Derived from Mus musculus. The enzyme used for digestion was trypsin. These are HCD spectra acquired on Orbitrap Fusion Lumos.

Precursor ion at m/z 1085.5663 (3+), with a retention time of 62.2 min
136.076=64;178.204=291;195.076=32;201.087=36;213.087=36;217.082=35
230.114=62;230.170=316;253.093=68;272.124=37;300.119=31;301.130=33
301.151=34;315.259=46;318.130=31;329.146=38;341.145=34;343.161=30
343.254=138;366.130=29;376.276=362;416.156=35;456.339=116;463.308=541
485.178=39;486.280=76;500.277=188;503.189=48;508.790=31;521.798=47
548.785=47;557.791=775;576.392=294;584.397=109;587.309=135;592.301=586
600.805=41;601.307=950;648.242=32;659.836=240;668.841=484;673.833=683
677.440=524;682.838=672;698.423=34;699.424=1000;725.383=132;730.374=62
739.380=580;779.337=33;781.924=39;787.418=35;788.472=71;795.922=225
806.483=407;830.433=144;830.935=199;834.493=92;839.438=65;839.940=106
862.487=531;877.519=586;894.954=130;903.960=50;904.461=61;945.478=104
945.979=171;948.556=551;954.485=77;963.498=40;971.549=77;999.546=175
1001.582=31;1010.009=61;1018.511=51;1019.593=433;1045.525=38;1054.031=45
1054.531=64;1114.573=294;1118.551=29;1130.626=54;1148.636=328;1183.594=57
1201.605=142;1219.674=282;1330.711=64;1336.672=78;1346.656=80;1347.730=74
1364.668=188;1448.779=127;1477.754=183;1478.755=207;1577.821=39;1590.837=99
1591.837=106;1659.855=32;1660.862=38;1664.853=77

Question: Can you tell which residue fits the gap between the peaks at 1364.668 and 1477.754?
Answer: The step is 113.086; leucine or isoleucine (L/I) has residue mass 113.084 and matches it.

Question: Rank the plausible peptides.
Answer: [TMT6plex]-LLQDYHDSYLLSETQAEAAAETLSK[TMT6plex]
Estimated confidence: confident, 99%
Next best: -

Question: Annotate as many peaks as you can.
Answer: 136.076 immonium Y | 201.087 int. AE | 217.082 int. SE | 230.114 int. TQ | 230.170 cleaved tag | 253.093 int. HD | 272.124 int. AEA | 300.119 int. SET-H2O | 301.130 int. YH | 301.151 int. TQA | 315.259 a1 | 318.130 int. SET | 329.146 int. QAE | 343.161 int. AEAA | 343.254 b1 | 366.130 int. DSY | 376.276 y1 | 416.156 int. DYH | 456.339 b2 | 463.308 y2 | 500.277 b6^2 | 503.189 int. YHDS | 548.785 b7-H2O^2 | 557.791 b7^2 | 576.392 y3 | 584.397 b3 | 592.301 b8-H2O^2 | 601.307 b8^2 | 673.833 b9-H2O^2 | 677.440 y4 | 682.838 b9^2 | 699.424 b4 | 730.374 b10-H2O^2 | 739.380 b10^2 | 788.472 y5-H2O | 795.922 b11^2 | 806.483 y5 | 830.433 b12-H2O^2 | 830.935 b12-H2O^2 iso1 | 834.493 a5 | 839.438 b12^2 | 839.940 b12^2 iso1 | 862.487 b5 | 877.519 y6 | 894.954 b13-H2O^2 | 903.960 b13^2 | 904.461 b13^2 iso1 | 945.478 b14-H2O^2 | 945.979 b14-H2O^2 iso1 | 948.556 y7 | 954.485 b14^2 | 971.549 a6 | 999.546 b6 | 1001.582 y8-H2O | 1010.009 b15-NH3^2 | 1018.511 b15^2 | 1019.593 y8 | 1045.525 b16-NH3^2 | 1054.031 b16^2 | 1054.531 b16^2 iso1 | 1114.573 b7 | 1118.551 b17^2 | 1130.626 y9-H2O | 1148.636 y9 | 1183.594 b8-H2O | 1201.605 b8 | 1219.674 y10 | 1330.711 y11-NH3 | 1336.672 a9 | 1346.656 b9-H2O | 1347.730 y11 | 1364.668 b9 | 1448.779 y12 | 1477.754 b10 | 1478.755 b10 iso1 | 1577.821 y13 | 1590.837 b11 | 1591.837 b11 iso1 | 1659.855 b12-H2O | 1660.862 b12-H2O iso1 | 1664.853 y14

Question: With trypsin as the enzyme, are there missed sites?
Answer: Missed sites: 0.

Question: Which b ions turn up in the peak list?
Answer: b1, b2, b3, b4, b5, b6, b7, b8, b9, b10, b11, b12, b13, b14, b15, b16 and b17.

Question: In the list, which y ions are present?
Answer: y1, y2, y3, y4, y5, y6, y7, y8, y9, y10, y11, y12, y13 and y14.

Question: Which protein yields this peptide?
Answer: Glutaminase liver isoform, mitochondrial (Gls2, Q571F8), residues 571 to 595.